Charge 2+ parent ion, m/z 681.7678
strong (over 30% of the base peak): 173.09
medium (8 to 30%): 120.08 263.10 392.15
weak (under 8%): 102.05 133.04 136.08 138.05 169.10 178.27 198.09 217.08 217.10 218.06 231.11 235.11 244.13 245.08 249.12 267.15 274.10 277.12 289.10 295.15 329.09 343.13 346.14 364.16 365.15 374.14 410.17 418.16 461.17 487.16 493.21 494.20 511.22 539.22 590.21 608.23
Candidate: FDEFFSEGC(cam)APG (prob. 99%)
Modifications: carbamidomethylation on C9; Molecular formula: C61H79N13O21S; Error: -1.7 ppm; Bond coverage: 5 of 11; Protein match: Serotransferrin (TF, P02787); Species: Homo sapiens; Peptide ends: one end was not made by the enzyme
Interpreted peaks: 102.05 [Imm-E], 120.08 [Imm-F], 133.04 [Imm-C(cam)], 169.10 [AP internal], 173.09 [y2], 217.08 [SE internal], 218.06 [GC(cam) internal], 235.11 [a2], 244.13 [y3], 245.08 [DE internal], 249.12 [EF-CO internal], 263.10 [b2], 267.15 [FF-CO internal], 274.10 [SEG internal], 277.12 [EF internal], 289.10 [GC(cam)A internal], 295.15 [FF internal], 364.16 [a3], 374.14 [b3-H2O], 392.15 [b3], 539.22 [b4]

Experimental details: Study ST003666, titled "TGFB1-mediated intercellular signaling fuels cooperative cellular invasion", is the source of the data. organism=Homo sapiens. Recorded for this sample: material: conditioned medium; strain: follower subpopulation. Enzyme: trypsin. Recorded with HCD fragmentation (instrument: Thermo Orbitrap Fusion Lumos Tribrid).